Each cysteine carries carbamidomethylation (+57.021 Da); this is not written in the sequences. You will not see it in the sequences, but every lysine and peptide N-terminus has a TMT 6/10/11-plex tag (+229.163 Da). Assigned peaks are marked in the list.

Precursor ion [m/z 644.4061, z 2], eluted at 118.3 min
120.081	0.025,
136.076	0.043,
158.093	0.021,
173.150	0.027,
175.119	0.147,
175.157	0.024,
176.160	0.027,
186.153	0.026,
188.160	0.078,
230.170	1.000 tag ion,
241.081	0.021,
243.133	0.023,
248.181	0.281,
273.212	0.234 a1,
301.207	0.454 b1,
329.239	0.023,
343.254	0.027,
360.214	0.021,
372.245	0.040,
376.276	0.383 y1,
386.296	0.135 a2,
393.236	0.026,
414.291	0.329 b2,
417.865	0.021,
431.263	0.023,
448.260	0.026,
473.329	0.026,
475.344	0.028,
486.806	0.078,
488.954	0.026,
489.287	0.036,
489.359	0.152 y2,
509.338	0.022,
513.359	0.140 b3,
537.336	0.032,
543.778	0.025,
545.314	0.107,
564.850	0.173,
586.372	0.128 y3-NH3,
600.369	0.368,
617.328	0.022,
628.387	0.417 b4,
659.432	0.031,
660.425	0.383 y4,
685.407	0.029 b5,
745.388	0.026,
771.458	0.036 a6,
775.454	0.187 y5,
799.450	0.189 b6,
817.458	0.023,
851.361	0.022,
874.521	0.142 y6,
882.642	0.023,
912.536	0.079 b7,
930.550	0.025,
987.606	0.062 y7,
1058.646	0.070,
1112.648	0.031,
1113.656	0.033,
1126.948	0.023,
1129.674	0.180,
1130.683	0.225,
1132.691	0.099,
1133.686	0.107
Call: AIVDGNLK, probability 99%
Elemental formula: C52[13C]8H104N12[15N]2O16 | Mass error: +1.0 ppm | Matched intensity: 61% | Bond coverage: 7 of 7 | Precursor neutral mass: 1286.798 Da | Order not shown by the fragments: none

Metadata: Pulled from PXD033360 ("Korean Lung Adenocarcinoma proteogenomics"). The sample comes from Homo sapiens. Recorded for this sample: material: lung tissue; clinical group: never-smoker lung adenocarcinoma without EGFR or ALK alteration; extract: tryptic peptides, high-pH reversed-phase fraction, global proteome; fraction: 6. The peptides result from digestion with trypsin. Acquired on Q Exactive with HCD.